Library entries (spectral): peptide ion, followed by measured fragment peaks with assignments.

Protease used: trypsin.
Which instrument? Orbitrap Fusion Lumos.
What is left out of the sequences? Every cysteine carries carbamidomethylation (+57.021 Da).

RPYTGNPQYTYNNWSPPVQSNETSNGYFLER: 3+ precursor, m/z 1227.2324
116.070(1)
130.064(6)
136.075(5) <immonium Y>
152.848(1)
159.091(5) <immonium W>
169.058(1)
169.133(4) <internal PV-CO>
169.169(1)
172.512(1)
175.119(6) <y1>
185.091(2) <internal SP>
197.127(2) <internal PV>
226.117(2) <internal PQ>
229.094(2) <internal NN>
266.245(1)
266.279(2)
278.111(1) <internal YN>
282.143(2) <internal SPP>
294.181(5) <internal PPV>
304.161(3) <y2>
315.423(1)
324.613(1)
417.245(3) <y3>
422.240(5) <internal PPVQ>
564.315(5) <y4>
623.951(2)
661.343(2) <a6>
689.335(12) <b6>
752.352(2)
784.403(3) <y6>
871.423(4)
886.434(2)
898.427(5) <y7>
914.439(10) <b8>
985.474(4) <y8>
1049.515(4) <a9>
1050.501(2)
1077.513(9) <b9>
1086.511(9) <y9>
1161.506(2) <y20-NH3^2>
1178.559(3) <b10>
1215.559(3) <y10>
1313.622(4) <a11>
1329.613(4) <y11>
1341.606(2) <b11>
1416.633(15) <y12>
1455.652(2) <b12>
1527.658(5) <y13-NH3>
1544.676(5) <y13>
1569.690(2) <b13>
1741.833(5)
1814.827(6) <a15>
1819.851(11) <y16-H2O>
1837.866(100) <y16>
1842.790(4) <b15>
Certainty: confident

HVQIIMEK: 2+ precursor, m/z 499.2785
102.054(10) <immonium E>
103.130(2)
104.052(14) <immonium M>
104.059(2)
110.071(100) <immonium H>
111.919(3)
120.081(2)
129.102(37) <y1-H2O>
130.086(30) <y1-NH3>
136.075(3)
138.066(6)
147.113(48) <y1>
154.950(3)
164.118(8)
175.118(7)
183.480(3)
189.446(3)
209.139(99) <a2>
211.012(3)
214.155(6) <internal QI-CO>
228.134(11) <internal VQ>
235.217(3)
237.134(74) <b2>
240.134(13)
242.149(10) <internal QI>
258.144(40) <y2-H2O>
261.089(5) <internal ME>
276.155(22) <y2>
338.209(5)
341.218(16) <internal VQI>
347.181(29) <b3-H2O>
355.232(14) <internal QII>
365.193(35) <b3>
371.187(4)
376.218(4)
402.234(4)
407.195(43) <y3>
450.284(10) <a4>
454.301(4) <internal VQII>
478.276(72) <b4>
482.314(6)
486.274(5) <internal QIIM>
520.277(21) <y4>
563.369(10) <a5>
591.359(55) <b5>
615.319(4)
633.364(12) <y5>
651.347(5)
722.397(26) <b6>
743.413(12) <y6-H2O>
744.394(22) <y6-NH3>
761.423(45) <y6>
851.442(9) <b7>
852.465(4)
860.487(41) <y7>
997.548(80) <parent>
Certainty: confident

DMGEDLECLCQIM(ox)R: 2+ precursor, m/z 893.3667
104.053(4) <immonium M>
159.077(4)
171.076(30)
175.119(21) <y1>
178.212(7)
187.071(20)
189.068(4)
199.071(3)
201.124(9)
219.056(5)
219.079(59) <a2>
229.063(5) <b2-H2O>
229.118(7)
243.134(3)
245.078(6)
247.074(37) <b2>
258.156(12) <y2-CH4SO>
284.086(6) <internal GED-H2O>
287.143(4)
289.096(6)
290.082(4)
294.144(4)
302.097(38) <internal GED>
304.095(22) <b3>
318.111(4) <internal MGE>
322.154(15) <y2>
340.150(3) <internal EDL-H2O>
344.145(4)
358.161(6) <internal EDL>
371.240(7) <y3-CH4SO>
402.179(6) <internal LCQ>
403.166(6) <internal LEC>
415.128(5) <b4-H2O>
433.137(15) <b4>
435.239(9) <y3>
443.125(4)
499.297(15) <y4-CH4SO>
513.133(5)
530.154(8) <b5-H2O>
548.167(10) <b5>
562.202(4)
563.295(14) <y4>
659.330(43) <y5-CH4SO>
661.245(5) <b6>
723.328(35) <y5>
772.413(30) <y6-CH4SO>
836.412(18) <y6>
838.432(4)
915.405(5)
932.442(100) <y7-CH4SO>
996.438(44) <y7>
1043.466(10)
1061.482(99) <y8-CH4SO>
1061.726(4)
1108.474(4)
1125.481(38) <y8>
1174.567(37) <y9-CH4SO>
1176.604(4)
1238.574(12) <y9>
1272.588(3)
1289.598(47) <y10-CH4SO>
1353.593(11) <y10>
1475.648(4)
1476.672(7)
Certainty: confident

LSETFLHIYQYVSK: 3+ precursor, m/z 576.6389
101.071(4) <immonium Q>
102.054(5) <immonium E>
102.587(4)
110.071(20) <immonium H>
120.080(15) <immonium F>
121.304(6)
129.102(21) <y1-H2O>
130.086(12) <y1-NH3>
133.041(5)
136.075(29) <immonium Y>
147.112(21) <y1>
155.118(8)
169.133(24)
173.129(40) <a2>
175.118(8)
181.937(5)
197.128(23)
201.123(22) <b2>
216.135(11) <y2-H2O>
217.081(12) <internal SE>
221.127(9) <internal TF-CO>
234.144(62) <y2>
249.124(13) <internal TF>
251.150(14) <internal LH>
300.120(7) <internal SET-H2O>
309.136(6)
310.211(7)
318.131(12) <internal SET>
325.117(26)
333.212(20) <y3>
360.155(9) <internal ETF-H2O>
378.164(9) <internal ETF>
447.187(8)
496.274(16) <y4>
560.280(7)
580.838(21)
628.304(7)
649.352(8) <y10^2>
687.353(8)
701.812(7)
710.333(8)
715.338(13)
755.891(13)
787.396(52) <y6>
799.401(12) <y13-NH3^2>
800.425(8) <a7>
828.423(16) <b7>
852.423(9)
853.412(7)
900.478(50) <y7>
939.449(23)
1032.499(9)
1037.537(98) <y8>
1119.546(26)
1150.625(8) <y9>
1282.620(11)
1283.605(10)
1398.729(26) <y11>
1527.784(36) <y12>
1614.808(100) <y13>
Certainty: confident

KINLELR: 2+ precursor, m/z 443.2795
101.107(3) <a1>
102.091(2)
129.102(54)
158.093(3) <y1-NH3>
175.119(11) <y1>
197.164(15)
198.123(1)
200.139(2) <internal IN-CO>
214.191(3) <a2>
224.175(4) <b2-H2O>
225.158(2) <b2-NH3>
228.134(7) <internal IN>
242.186(3) <b2>
258.090(3)
271.175(4) <y2-NH3>
288.202(25) <y2>
311.207(2)
339.201(2) <b3-NH3>
341.217(1) <internal INL>
356.225(1) <b3>
357.176(3) <internal NLE>
382.208(2)
404.195(4)
417.244(7) <y3>
426.255(1)
470.258(3) <internal INLE>
530.328(13) <y4>
581.325(1) <b5-NH3>
598.354(1) <b5>
627.344(12) <y5-NH3>
644.371(100) <y5>
655.343(3)
740.432(3) <y6-NH3>
757.455(73) <y6>
767.440(5)
768.429(6)
868.522(10)
885.549(26) <parent>
Certainty: confident